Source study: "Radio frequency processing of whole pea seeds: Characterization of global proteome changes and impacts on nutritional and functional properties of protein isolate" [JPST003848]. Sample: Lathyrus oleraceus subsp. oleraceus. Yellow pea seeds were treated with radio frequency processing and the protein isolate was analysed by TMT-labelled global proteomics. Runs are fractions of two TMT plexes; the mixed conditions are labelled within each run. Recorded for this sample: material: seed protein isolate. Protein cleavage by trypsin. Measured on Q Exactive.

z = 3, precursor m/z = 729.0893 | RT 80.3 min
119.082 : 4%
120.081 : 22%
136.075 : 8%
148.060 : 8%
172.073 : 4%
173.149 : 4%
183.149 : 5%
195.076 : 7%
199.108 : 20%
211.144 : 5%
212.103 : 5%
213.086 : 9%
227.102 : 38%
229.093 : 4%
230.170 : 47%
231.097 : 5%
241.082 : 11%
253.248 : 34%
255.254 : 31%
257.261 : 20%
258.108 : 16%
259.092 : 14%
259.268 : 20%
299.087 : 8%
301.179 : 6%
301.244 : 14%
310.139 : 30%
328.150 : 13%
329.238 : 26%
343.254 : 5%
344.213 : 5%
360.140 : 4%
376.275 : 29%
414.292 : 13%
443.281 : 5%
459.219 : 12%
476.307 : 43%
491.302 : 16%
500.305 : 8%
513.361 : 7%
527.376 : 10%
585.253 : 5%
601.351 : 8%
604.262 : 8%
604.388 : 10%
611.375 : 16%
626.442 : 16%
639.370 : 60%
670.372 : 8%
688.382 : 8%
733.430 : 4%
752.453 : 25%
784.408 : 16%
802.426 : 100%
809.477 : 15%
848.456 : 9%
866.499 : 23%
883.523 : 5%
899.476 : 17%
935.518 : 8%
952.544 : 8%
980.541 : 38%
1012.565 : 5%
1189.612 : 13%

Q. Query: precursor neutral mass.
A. With 1.00728 as the proton mass, (m/z − 1.00728) × 3 = 2184.246 Da.

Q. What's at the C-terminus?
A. Lysine [K].

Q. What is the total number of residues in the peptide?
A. Its length is 16 residues.

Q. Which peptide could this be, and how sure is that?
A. [+229.1629]-NVGTSNPLVLIDEIDK[+229.1629]
Match probability: 99%

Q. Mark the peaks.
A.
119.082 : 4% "?"
120.081 : 22% "?"
136.075 : 8% "?"
148.060 : 8% "?"
172.073 : 4% "?"
173.149 : 4% "?"
183.149 : 5% "?"
195.076 : 7% "?"
199.108 : 20% "?"
211.144 : 5% "?"
212.103 : 5% "?"
213.086 : 9% "?"
227.102 : 38% "?"
229.093 : 4% "?"
230.170 : 47% "tag ion"
231.097 : 5% "?"
241.082 : 11% "?"
253.248 : 34% "?"
255.254 : 31% "?"
257.261 : 20% "?"
258.108 : 16% "?"
259.092 : 14% "?"
259.268 : 20% "?"
299.087 : 8% "?"
301.179 : 6% "?"
301.244 : 14% "?"
310.139 : 30% "?"
328.150 : 13% "?"
329.238 : 26% "?"
343.254 : 5% "?"
344.213 : 5% "b1"
360.140 : 4% "?"
376.275 : 29% "y1"
414.292 : 13% "?"
443.281 : 5% "b2"
459.219 : 12% "?"
476.307 : 43% "?"
491.302 : 16% "y2"
500.305 : 8% "b3"
513.361 : 7% "?"
527.376 : 10% "?"
585.253 : 5% "?"
601.351 : 8% "b4"
604.262 : 8% "?"
604.388 : 10% "y3"
611.375 : 16% "?"
626.442 : 16% "?"
639.370 : 60% "?"
670.372 : 8% "b5-H2O"
688.382 : 8% "b5"
733.430 : 4% "y4"
752.453 : 25% "?"
784.408 : 16% "b6-H2O"
802.426 : 100% "b6"
809.477 : 15% "?"
848.456 : 9% "y5"
866.499 : 23% "?"
883.523 : 5% "?"
899.476 : 17% "b7"
935.518 : 8% "?"
952.544 : 8% "?"
980.541 : 38% "?"
1012.565 : 5% "b8"
1189.612 : 13% "?"